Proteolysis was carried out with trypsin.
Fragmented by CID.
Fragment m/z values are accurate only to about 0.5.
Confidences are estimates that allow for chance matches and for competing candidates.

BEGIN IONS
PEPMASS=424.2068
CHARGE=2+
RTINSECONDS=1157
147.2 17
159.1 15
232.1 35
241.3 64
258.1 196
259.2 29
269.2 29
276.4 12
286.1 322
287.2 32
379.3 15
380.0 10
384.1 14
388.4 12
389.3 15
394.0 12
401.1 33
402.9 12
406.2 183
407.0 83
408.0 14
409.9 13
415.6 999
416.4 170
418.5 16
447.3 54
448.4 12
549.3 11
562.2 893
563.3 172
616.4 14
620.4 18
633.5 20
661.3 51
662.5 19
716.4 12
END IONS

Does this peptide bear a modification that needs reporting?
No, none.

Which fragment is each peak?
| m/z | ion |
|---|---|
| 232.1 | y2 |
| 447.3 | y4 |
| 562.2 | y5 |
| 661.3 | y6 |
| 286.1 | b2 |
| 401.1 | b3 |
| 269.2 | b2-17 |
| 258.1 | a2 |
| 415.6 | parent-18^2 |
| 448.4 | y4 isotope |
| 563.3 | y5 isotope |
| 662.5 | y6 isotope |

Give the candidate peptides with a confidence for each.
WVDSQGR
Probability correct: 0.95

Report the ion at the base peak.
m/z 415.6 is assigned as parent-18^2, that is, the whole peptide after loss of water.

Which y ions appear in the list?
y2, y4, y5 and y6.